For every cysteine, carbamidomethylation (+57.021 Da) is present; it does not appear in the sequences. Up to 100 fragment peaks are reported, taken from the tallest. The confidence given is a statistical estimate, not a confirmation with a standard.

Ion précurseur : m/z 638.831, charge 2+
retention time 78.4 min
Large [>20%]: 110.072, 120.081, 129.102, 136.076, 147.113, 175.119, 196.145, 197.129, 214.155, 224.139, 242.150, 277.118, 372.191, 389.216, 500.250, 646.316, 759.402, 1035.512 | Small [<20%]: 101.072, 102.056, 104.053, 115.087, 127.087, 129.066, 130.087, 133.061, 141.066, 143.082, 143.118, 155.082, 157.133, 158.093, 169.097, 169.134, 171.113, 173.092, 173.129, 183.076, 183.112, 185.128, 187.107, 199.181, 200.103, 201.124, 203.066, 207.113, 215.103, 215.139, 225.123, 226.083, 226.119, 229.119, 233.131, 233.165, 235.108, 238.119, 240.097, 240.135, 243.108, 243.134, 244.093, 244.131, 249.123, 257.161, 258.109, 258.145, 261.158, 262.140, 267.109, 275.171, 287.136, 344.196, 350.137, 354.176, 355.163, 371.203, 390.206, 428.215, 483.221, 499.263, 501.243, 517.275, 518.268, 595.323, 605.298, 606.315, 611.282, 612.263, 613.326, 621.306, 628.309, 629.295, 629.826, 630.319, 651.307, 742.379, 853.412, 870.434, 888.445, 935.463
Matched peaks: 147.113 [y1] | 275.171 [y2] | 517.275 [y4] | 646.316 [y5] | 759.402 [y6] | 1035.512 [y8] | 242.150 [b2] | 389.216 [b3] | 518.268 [b4] | 888.445 [b7] | 129.102 [y1-H2O] | 130.087 [y1-NH3] | 257.161 [y2-H2O] | 258.145 [y2-NH3] | 499.263 [y4-H2O] | 628.309 [y5-H2O] | 629.295 [y5-NH3] | 224.139 [b2-H2O] | 225.123 [b2-NH3] | 371.203 [b3-H2O] | 372.191 [b3-NH3] | 500.250 [b4-H2O] | 501.243 [b4-NH3] | 613.326 [b5-H2O] | 742.379 [b6-H2O] | 870.434 [b7-H2O] | 101.072 [a1] | 214.155 [a2] | 629.826 [p-H2O^2] | 630.319 [p-NH3^2] | 215.139 [internal EI-CO] | 233.165 [internal LF-CO] | 240.097 [internal EQ-H2O] | 243.108 [internal QN] | 243.134 [internal EI] | 249.123 [internal FE-CO] | 258.109 [internal EQ] | 261.158 [internal LF] | 277.118 [internal FE] | 390.206 [internal LFE] | 102.056 [immonium E] | 120.081 [immonium F]
Sequence: QLFEIEQNQK, 0.99
Modifications: none
Chemical formula: C56H89N15O19
Monoisotopic mass: 1275.6459 Da
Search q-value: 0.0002
From protein: MICOS complex subunit MIC60-1 (immt-1, Q22505)
Location: 433-442
Observed mass: 1275.647 Da

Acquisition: Species listed for the study: Caenorhabditis elegans and Homo sapiens. Proteolysis: trypsin. Instrument used: Q Exactive HF. Fragmentation used: HCD.